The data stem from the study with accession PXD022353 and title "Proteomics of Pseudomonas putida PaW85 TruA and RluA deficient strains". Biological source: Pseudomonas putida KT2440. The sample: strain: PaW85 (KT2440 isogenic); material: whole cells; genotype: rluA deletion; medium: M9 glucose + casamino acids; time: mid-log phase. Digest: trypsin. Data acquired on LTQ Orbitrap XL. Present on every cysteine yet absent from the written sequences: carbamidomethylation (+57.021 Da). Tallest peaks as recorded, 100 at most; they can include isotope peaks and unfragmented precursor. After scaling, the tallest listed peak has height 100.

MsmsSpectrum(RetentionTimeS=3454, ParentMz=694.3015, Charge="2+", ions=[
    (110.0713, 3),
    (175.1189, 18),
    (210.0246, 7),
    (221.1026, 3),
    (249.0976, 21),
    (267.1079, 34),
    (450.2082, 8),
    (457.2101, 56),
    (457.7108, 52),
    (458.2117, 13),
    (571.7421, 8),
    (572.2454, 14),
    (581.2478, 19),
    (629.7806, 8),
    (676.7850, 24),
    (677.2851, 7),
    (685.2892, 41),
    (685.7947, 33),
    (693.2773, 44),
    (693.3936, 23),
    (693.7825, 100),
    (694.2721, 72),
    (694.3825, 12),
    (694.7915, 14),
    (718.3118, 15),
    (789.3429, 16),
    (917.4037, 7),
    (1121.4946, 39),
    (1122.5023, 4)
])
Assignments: y1 175.1189 | y4 450.2082 | y5 581.2478 | y6 718.3118 | y7 789.3429 | y8 917.4037 | y10 1121.4946 | y11 2+ 629.7806 | b2 267.1079 | b2-H2O 249.0976 | precursor-H2O 2+ 685.2892 | imm H 110.0713 | precursor-H2O 2+ 13C 685.7947 | y10 13C 1122.5023
Sequence: EHGFQAHMGSMR (confidence 0.99)
PTMs: none; Precursor error: -2.6 ppm; Matched intensity: 37%; Bonds covered: 8 of 11; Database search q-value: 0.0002; Protein match: Oxygen-dependent choline dehydrogenase (betA, Q88CW6); Residues: 381-392; Stretches of unproven order: G3-F4, G9-M11